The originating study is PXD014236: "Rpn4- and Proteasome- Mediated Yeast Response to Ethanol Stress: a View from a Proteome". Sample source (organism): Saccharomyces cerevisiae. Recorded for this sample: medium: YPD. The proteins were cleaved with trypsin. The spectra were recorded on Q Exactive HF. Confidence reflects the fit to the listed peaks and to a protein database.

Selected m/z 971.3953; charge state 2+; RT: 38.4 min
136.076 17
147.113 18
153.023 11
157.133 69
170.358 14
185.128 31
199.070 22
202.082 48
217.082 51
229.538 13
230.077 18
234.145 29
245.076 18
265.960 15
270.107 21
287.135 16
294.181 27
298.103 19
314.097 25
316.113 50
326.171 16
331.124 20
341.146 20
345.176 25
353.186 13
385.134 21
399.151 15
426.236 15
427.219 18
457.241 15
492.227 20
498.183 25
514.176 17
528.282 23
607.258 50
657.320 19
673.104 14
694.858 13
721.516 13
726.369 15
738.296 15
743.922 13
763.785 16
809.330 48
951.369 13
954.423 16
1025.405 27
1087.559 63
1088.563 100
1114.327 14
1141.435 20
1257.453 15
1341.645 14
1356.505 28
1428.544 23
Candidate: ALNSEASEDSEAMDEESK
Probability correct: 99%
Also possible: none
Mods: none
Precursor mass error: -1.7 ppm
Source protein: Glycolipid 2-alpha-mannosyltransferase (KRE2, P27809)
Residues: 71-88
Observed mass: 1940.776 Da
Cleavage: one end was not made by the enzyme
Fragment assignments: y1 (147.113), a2 (157.133), b2 (185.128), y2 (234.145), internal NSE (331.124), y3-H2O (345.176), y4 (492.227), y5 (607.258), y6 (738.296), y7 (809.330), y9 (1025.405), y12 (1356.505)